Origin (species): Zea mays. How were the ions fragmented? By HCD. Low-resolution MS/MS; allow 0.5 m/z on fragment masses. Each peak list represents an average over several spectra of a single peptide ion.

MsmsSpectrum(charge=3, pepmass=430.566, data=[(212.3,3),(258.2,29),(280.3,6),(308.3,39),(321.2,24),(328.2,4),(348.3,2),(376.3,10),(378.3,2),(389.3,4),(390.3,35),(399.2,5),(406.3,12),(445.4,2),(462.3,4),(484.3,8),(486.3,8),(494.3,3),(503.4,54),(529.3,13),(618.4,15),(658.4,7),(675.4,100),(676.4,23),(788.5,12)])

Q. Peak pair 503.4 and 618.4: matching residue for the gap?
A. A gap of 115.0 fits aspartate (D), residue mass 115.0.

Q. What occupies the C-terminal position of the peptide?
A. Lysine, i.e. K.

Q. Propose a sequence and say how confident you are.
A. IHGPPLGDLNEK
Confidence: 99%

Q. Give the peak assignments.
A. {"y2-18": 258.2, "a3": 280.3, "b3 or b6^2": 308.3, "y3": 390.3, "b5-18": 484.3, "y4-17": 486.3, "y4": 503.4, "y5": 618.4, "y6-17": 658.4, "y6": 675.4, "y6+i": 676.4, "y7": 788.5}

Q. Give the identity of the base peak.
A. The peak at m/z 675.4 is the ion y6, which here means the last 6 residues (GDLNEK), charge 1+.